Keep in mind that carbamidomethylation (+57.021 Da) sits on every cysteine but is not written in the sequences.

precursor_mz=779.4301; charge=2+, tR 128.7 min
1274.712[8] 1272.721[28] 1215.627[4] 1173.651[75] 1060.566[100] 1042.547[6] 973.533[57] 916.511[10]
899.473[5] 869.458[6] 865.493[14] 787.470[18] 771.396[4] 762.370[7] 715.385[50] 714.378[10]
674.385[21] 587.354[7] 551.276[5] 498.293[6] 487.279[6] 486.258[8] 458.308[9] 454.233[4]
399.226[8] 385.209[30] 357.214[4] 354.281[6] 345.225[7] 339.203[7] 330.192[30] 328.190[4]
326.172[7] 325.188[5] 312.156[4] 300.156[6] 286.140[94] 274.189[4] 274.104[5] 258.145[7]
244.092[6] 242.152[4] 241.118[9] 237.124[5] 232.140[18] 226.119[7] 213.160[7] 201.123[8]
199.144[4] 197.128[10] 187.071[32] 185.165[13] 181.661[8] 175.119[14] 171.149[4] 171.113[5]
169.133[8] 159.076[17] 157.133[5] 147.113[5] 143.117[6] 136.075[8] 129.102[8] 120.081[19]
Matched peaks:
ion	m/z
internal AV-28	143.117
a2	159.076
internal AV	171.113
internal VV-28	171.149
y1	175.119
internal VL-28	185.165
b2	187.071
internal VV	199.144
internal LS	201.123
internal VL	213.160
y2	232.140
a3	258.145
internal SGE	274.104
b3	286.140
internal GEL	300.156
y3	345.225
a4	357.214
b4	385.209
y4	458.308
b5	498.293
y5	587.354
y6	674.385
b8	771.396
y7	787.470
y8	916.511
y9	973.533
y10-18	1042.547
y10	1060.566
y11	1173.651
y12	1272.721
Candidate sequences:
#1 DAVVLSGELSELLGR (confident, 99%)
Elemental formula: C67H116N18O24 | Backbone bonds with an ion: 13 of 14 | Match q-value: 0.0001 | Measured neutral mass: 1556.846 Da | Residues the ladder does not order: D1-A2

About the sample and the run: Species sampled: Mycobacterium tuberculosis H37Rv. The peptides result from digestion with trypsin. Instrument | Orbitrap Eclipse.